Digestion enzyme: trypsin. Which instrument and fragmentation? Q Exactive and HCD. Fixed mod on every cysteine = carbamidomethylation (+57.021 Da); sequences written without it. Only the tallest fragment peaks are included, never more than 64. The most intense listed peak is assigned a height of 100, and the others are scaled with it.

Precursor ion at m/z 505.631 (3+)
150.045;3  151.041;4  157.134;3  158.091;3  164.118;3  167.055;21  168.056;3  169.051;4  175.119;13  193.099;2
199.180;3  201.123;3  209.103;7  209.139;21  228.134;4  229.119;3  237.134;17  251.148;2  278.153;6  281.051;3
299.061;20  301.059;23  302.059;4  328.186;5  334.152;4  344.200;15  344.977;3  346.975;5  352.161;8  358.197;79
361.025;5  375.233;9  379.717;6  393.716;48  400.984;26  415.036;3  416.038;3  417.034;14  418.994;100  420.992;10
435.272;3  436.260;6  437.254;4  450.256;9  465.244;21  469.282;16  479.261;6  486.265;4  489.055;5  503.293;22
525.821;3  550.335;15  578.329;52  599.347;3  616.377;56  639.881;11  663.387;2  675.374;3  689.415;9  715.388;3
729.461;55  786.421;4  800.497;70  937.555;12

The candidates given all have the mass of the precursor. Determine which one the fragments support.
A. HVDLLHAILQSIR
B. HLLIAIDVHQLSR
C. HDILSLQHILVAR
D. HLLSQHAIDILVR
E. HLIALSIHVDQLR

A, HVDLLHAILQSIR. b and y ions matched in the spectrum: 20 for A, 5 for B, 3 for C, 3 for D and 4 for E.

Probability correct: 0.99
Ions assigned: 175.119 -> y1; 375.233 -> y3; 503.293 -> y4; 616.377 -> y5; 729.461 -> y6; 800.497 -> y7; 937.555 -> y8; 469.282 -> y8^2+; 525.821 -> y9^2+; 639.881 -> y11^2+; 689.415 -> y12^2+; 237.134 -> b2; 352.161 -> b3; 465.244 -> b4; 578.329 -> b5; 715.388 -> b6; 358.197 -> b6^2+; 786.421 -> b7; 393.716 -> b7^2+; 450.256 -> b8^2+; 158.091 -> y1-NH3; 486.265 -> y4-NH3; 599.347 -> y5-NH3; 334.152 -> b3-H2O; 209.139 -> a2; 437.254 -> a4; 550.335 -> a5; 201.123 -> SI internal; 209.103 -> HA internal; 229.119 -> DL internal; 251.148 -> LH internal; 328.186 -> VDL internal; 435.272 -> LLHA internal; 479.261 -> DLLH internal